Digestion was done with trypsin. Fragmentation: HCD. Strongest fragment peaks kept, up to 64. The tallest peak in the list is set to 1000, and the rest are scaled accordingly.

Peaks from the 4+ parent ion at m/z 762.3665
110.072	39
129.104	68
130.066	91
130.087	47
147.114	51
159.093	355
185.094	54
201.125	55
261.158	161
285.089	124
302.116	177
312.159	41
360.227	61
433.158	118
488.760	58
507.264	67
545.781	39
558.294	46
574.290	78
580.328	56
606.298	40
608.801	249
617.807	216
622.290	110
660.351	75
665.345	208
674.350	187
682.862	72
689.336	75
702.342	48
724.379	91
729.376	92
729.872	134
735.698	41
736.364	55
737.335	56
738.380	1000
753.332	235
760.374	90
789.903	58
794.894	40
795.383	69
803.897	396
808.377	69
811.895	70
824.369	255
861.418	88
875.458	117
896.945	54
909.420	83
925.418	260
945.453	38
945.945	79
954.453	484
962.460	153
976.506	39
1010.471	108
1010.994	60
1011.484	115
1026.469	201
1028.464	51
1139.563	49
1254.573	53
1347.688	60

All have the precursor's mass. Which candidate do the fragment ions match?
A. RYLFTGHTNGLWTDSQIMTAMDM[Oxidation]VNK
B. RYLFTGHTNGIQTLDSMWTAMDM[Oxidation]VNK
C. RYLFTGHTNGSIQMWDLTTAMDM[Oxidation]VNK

RYLFTGHTNGSIQMWDLTTAMDM[Oxidation]VNK, labeled C.

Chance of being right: 0.95
Annotation:
110.072 → Imm-H
129.104 → y1-H2O
130.087 → y1-NH3
147.114 → y1
159.093 → Imm-W
201.125 → int SI
261.158 → y2
302.116 → int WD
360.227 → y3
433.158 → int MWD
488.760 → b8++
507.264 → y4
545.781 → b9++
558.294 → y5-CH4SO
574.290 → b10++
580.328 → b4
608.801 → b11-H2O++
617.807 → b11++
622.290 → y5
665.345 → b12-H2O++
674.350 → b12++
689.336 → y6-CH4SO
729.376 → b13-H2O++
729.872 → b13-NH3++
738.380 → b13++
753.332 → y6
760.374 → y7-CH4SO
794.894 → b14-H2O++
795.383 → b14-NH3++
803.897 → b14++
824.369 → y7
861.418 → y8-CH4SO
875.458 → b7
896.945 → b15++
925.418 → y8
945.453 → b16-H2O++
945.945 → b16-NH3++
954.453 → b16++
976.506 → b8
1010.994 → b17++
1026.469 → y9
1254.573 → y11
1347.688 → b12